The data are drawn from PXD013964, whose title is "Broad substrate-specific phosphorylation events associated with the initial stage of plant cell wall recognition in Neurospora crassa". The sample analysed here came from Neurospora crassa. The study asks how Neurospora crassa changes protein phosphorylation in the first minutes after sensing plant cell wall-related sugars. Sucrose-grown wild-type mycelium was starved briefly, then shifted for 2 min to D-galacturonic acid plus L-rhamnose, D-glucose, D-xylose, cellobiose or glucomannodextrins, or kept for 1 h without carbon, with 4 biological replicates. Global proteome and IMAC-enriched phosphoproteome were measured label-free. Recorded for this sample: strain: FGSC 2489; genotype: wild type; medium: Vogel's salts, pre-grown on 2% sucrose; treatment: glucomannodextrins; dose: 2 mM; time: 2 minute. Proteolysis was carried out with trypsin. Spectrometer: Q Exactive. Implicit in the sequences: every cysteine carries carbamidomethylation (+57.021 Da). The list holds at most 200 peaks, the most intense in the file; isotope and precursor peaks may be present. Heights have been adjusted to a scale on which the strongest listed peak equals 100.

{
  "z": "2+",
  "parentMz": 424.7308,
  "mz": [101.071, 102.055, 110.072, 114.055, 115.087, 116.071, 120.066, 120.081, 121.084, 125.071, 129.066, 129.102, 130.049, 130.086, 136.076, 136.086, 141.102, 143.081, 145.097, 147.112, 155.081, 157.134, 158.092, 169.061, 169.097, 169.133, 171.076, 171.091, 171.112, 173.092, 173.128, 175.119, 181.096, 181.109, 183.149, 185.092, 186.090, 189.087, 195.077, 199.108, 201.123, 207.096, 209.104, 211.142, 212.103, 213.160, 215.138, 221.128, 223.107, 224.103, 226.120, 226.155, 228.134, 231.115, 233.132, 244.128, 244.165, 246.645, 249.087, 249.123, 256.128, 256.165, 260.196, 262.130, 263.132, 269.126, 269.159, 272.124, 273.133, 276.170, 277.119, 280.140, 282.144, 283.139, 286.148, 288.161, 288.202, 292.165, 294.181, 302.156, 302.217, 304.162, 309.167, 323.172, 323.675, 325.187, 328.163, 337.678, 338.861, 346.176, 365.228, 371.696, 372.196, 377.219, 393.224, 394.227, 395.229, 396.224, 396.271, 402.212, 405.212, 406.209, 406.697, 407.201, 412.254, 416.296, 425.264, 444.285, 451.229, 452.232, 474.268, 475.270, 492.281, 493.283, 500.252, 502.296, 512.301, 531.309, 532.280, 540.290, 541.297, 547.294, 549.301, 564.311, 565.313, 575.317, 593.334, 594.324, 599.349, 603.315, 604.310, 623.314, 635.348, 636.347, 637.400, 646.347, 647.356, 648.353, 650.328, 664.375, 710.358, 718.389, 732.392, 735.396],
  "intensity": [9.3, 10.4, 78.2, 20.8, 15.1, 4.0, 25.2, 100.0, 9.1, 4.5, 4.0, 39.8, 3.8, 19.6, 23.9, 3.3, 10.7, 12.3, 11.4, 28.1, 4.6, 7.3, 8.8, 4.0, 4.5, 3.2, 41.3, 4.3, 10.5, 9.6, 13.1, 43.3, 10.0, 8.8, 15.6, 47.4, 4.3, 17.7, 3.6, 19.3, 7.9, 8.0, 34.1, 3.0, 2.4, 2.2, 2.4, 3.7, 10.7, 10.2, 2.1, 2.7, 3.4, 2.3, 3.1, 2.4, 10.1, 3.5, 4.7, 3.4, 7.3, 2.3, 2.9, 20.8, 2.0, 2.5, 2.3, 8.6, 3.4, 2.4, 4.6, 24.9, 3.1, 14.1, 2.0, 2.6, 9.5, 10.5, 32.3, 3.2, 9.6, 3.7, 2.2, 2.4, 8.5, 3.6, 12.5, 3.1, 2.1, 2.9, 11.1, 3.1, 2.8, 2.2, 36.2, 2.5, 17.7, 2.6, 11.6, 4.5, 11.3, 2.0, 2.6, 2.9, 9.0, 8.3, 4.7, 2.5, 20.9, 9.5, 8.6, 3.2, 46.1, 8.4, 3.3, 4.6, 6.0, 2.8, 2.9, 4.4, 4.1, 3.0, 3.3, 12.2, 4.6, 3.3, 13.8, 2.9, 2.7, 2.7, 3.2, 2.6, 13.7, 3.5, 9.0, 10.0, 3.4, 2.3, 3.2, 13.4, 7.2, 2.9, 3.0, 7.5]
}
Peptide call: (ac)-AAATPTFK
Probability: 99%
Not ruled out: none
Formula: C39H61N9O12; Monoisotopic mass: 847.4440 Da; Error: +3.6 ppm; From protein: GTP-binding nuclear protein GSP1/Ran (ran, Q7RVL0); Position in protein: 2-9; Stretches of unproven order: none
Peak assignments: 147.112 y1; 294.181 y2; 395.229 y3; 492.281 y4; 246.645 y4^2; 593.334 y5; 664.375 y6; 735.396 y7; 114.055 b1; 185.092 b2; 256.128 b3; 129.102 y1-H2O; 130.086 y1-NH3; 276.170 y2-H2O; 377.219 y3-H2O; 474.268 y4-H2O; 575.317 y5-H2O; 288.161 y5-H2O^2; 646.347 y6-H2O; 323.675 y6-H2O^2; 718.389 y7-NH3; 228.134 a3; 226.120 int(AAT-H2O); 244.128 int(AAT); 328.163 int(PTF-H2O); 346.176 int(PTF); 120.081 imm(F); 121.084 imm(F) M+1; 475.270 y4-H2O M+1; 493.283 y4 M+1; 647.356 y6-H2O M+1